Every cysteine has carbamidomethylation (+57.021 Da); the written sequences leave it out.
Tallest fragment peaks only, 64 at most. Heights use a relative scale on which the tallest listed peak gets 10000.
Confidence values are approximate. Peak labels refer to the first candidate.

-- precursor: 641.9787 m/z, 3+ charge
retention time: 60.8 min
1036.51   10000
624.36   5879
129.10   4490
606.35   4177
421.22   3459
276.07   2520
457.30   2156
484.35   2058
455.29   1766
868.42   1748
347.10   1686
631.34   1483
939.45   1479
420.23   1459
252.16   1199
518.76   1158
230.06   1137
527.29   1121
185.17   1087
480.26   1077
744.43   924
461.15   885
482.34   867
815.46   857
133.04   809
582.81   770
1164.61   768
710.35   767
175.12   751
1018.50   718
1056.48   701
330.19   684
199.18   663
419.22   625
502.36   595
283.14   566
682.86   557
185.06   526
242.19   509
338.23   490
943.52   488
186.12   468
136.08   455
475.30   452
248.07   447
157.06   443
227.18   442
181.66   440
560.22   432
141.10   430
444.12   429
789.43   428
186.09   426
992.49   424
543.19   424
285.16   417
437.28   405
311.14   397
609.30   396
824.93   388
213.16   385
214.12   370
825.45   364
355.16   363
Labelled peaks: 175.12: y1 +R, 480.26: y4 +FGT, 609.30: y5 +E, 710.35: y6 +T, 868.42: y8 +GT, 939.45: y9 +A, 1036.51: y10 +P, 518.76: y10^2, 1164.61: y11 +K, 582.81: y11^2, 682.86: y13^2 +SL, 789.43: y15^2 +NV, 824.93: y16^2 +A, 276.07: b2 +CD, 347.10: b3 +A, 461.15: b4 +N, 560.22: b5 +V, 1018.50: y10-H2O, 444.12: b4-NH3, 543.19: b5-NH3, 133.04: a1, 248.07: a2, 285.16: internal ANV
Sequences that fit:
- CDANVSLKPAGTTEFGTR (prob. 99%)
Monoisotopic mass: 1922.9156 Da
Mass error: -0.7 ppm
Backbone bonds with an ion: 12 of 17
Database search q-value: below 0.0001
Source protein: Aspartyl/glutamyl-tRNA(Asn/Gln) amidotransferase subunit B (gatB, P9WN61)
Location: 227-244
Protein's organism: Mycobacterium tuberculosis
Measured neutral mass: 1922.914 Da
Residues whose order the peaks leave open: C1-D2, S6-L7, G11-T12, F15-T17
Probably mixed in: LVQQAIGDQLAK (2+), giving 213.16: b2, 631.34: y6, 744.43: y7, 815.46: y8, 825.45: b8, 943.52: y9

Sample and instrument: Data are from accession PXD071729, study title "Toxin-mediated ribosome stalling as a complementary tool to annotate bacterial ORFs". The material is from Mycobacterium tuberculosis H37Rv. The peptides come from proteins digested with trypsin. Data were collected on Orbitrap Eclipse.